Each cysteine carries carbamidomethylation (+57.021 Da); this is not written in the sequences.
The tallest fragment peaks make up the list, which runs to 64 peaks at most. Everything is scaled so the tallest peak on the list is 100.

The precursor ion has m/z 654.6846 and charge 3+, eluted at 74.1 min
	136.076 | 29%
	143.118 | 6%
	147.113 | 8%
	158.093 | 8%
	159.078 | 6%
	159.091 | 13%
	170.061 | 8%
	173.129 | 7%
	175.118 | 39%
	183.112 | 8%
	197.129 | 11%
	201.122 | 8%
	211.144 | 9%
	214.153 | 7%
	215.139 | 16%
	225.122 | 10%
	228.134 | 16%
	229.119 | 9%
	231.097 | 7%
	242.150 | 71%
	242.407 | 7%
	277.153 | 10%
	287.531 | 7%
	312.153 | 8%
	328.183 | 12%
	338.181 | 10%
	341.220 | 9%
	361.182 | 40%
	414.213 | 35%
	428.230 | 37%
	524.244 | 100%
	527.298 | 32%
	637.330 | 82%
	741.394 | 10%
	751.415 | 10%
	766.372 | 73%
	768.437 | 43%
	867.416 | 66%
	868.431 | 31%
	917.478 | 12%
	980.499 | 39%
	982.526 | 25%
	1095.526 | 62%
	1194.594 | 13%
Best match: LQWVQLVDLTEIYGER (prob. 0.99)
Mods: none; Mass error: +3.1 ppm; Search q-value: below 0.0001; Taxon: Homo sapiens; Precursor neutral mass: 1961.032 Da
Interpreted peaks: 136.076: imm. Y | 158.093: y1-NH3 | 159.091: imm. W | 175.118: y1 | 197.129: int. LT-H2O | 201.122: int. DL-CO | 214.153: a2 | 215.139: int. LT | 225.122: b2-NH3 | 228.134: int. VQ | 229.119: int. DL | 231.097: int. TE | 242.150: b2 | 277.153: int. IY | 328.183: int. LVD | 341.220: int. VQL | 361.182: y3 | 414.213: int. QWV | 428.230: b3 | 524.244: y4 | 527.298: b4 | 637.330: y5 | 751.415: b6-NH3 | 766.372: y6 | 768.437: b6 | 867.416: y7 | 980.499: y8 | 982.526: b8 | 1095.526: y9 | 1194.594: y10

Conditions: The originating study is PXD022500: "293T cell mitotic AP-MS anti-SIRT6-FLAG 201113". The sample originates from Homo sapiens. Sample conditions: strain: HEK293T; material: cells; treatment: paclitaxel (mitotic arrest); time: mitosis; medium: DMEM with 10% fetal bovine serum; extract: anti-FLAG immunoprecipitation, in-gel digest. Protease: trypsin. Mass spectrometer Q Exactive HF, fragmentation HCD.